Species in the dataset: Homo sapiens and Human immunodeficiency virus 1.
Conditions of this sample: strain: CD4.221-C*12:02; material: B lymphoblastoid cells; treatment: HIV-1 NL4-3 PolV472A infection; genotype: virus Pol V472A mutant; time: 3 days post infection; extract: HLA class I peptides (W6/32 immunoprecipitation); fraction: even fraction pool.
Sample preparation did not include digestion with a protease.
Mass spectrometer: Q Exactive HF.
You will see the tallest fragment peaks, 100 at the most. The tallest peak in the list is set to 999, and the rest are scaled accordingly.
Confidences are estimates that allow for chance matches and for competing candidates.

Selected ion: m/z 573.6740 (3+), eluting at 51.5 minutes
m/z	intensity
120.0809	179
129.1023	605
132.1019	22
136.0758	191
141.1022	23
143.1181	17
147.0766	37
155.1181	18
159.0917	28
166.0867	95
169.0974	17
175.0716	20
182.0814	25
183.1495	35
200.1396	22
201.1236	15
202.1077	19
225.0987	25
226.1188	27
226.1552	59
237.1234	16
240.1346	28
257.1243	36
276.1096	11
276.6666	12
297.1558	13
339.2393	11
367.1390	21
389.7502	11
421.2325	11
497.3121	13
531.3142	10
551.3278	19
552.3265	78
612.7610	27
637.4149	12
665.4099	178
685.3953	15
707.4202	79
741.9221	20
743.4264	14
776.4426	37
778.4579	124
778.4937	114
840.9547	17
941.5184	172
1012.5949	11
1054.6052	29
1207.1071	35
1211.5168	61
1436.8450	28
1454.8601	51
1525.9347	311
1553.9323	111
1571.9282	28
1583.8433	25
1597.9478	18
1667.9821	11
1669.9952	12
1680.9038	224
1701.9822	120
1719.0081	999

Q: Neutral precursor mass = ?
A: The value is 1718.000 Da, the product of (m/z − 1.00728) and 3.

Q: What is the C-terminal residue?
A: Phenylalanine, written F.

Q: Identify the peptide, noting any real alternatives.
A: NPRLAILYAKRASVF, 0.99

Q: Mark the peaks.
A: 166.09: y1, 707.42: y6, 778.46: y7, 941.52: y8, 1054.61: y9, 552.33: b5, 276.67: b5²⁺, 665.41: b6, 778.49: b7, 389.75: b7²⁺, 1012.59: b9, 1454.86: b13, 1553.93: b14, 1436.85: b13-H2O, 637.41: a6, 1525.93: a14, 1719.01: parent, 120.08: imm F, 136.08: imm Y

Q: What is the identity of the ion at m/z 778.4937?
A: m/z 778.4937 corresponds to b7, i.e. the first 7 residues (NPRLAIL), charge 1+.

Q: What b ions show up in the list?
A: b5, b6, b7, b9, b13 and b14.